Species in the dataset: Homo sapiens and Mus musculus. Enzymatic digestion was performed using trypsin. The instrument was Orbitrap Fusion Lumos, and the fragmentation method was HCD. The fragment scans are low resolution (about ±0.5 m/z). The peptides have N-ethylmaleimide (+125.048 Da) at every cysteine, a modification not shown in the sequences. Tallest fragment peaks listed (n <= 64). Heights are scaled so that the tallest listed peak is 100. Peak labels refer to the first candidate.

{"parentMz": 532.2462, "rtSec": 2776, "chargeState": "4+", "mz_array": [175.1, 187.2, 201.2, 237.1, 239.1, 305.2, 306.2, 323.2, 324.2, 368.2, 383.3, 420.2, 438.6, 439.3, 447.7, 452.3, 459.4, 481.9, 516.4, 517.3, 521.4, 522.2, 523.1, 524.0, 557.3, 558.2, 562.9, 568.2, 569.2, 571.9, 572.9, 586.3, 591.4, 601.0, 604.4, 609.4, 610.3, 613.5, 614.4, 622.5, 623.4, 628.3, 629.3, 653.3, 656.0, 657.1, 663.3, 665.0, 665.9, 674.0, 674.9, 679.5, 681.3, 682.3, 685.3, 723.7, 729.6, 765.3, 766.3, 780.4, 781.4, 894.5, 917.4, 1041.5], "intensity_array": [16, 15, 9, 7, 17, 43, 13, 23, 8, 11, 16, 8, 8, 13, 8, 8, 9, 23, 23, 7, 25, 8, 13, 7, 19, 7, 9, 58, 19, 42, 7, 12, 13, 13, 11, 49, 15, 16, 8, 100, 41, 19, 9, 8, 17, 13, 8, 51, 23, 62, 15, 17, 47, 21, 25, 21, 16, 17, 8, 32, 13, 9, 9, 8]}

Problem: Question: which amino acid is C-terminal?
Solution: The residue is arginine (R).

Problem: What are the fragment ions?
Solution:
y10++ or b12++ 674.0
b5 568.2
b12-H2O++ or y10-H2O++ 665.0
y9++ 609.4
b6 681.3
y8-H2O++ 571.9
y5 or b7 780.4
y3 or y7++ 516.4
b6 isotope 682.3
b5 isotope 569.2
y4 679.5
b2 239.1
y1 175.1
b4 439.3
b3 368.2
y6 917.4
y6++ 459.4
a6 653.3
b6-H2O 663.3

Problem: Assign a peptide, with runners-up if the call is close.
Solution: THEAEIVEGENHTYCIR, 99%

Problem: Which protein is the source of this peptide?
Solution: Filamin-A (FLNA, P21333, Homo sapiens), residues 2185 to 2201; number of other genes with the same peptide: 1.

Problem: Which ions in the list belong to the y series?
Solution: y1, y4, y6 and y9.